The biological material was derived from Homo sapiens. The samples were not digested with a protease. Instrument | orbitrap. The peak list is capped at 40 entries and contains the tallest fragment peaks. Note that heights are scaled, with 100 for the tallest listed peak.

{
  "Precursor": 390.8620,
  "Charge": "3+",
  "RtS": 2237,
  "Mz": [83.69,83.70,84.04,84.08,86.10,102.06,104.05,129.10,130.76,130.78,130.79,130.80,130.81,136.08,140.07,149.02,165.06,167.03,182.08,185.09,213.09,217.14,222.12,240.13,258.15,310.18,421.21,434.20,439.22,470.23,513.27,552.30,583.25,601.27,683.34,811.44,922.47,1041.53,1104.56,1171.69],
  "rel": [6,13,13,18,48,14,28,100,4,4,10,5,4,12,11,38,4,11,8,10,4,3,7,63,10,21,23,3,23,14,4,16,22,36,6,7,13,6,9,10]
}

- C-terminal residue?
  It is tyrosine (Y).

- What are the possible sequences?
  ETEKMIEKY
Reliability: confident, 99%

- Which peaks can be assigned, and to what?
  84.04 [imm. E-H2O], 84.08 [imm. K-NH3], 86.10 [imm. L/I], 102.06 [a1], 104.05 [imm. M], 136.08 [imm. Y], 182.08 [y1], 213.09 [b2-H2O], 240.13 [int. EK-H2O], 258.15 [int. EK], 310.18 [y2], 421.21 [y3-H2O], 439.22 [y3], 470.23 [b4-H2O], 552.30 [y4], 601.27 [b5-H2O], 683.34 [y5], 811.44 [y6], 922.47 [y7-H2O], 1041.53 [y8]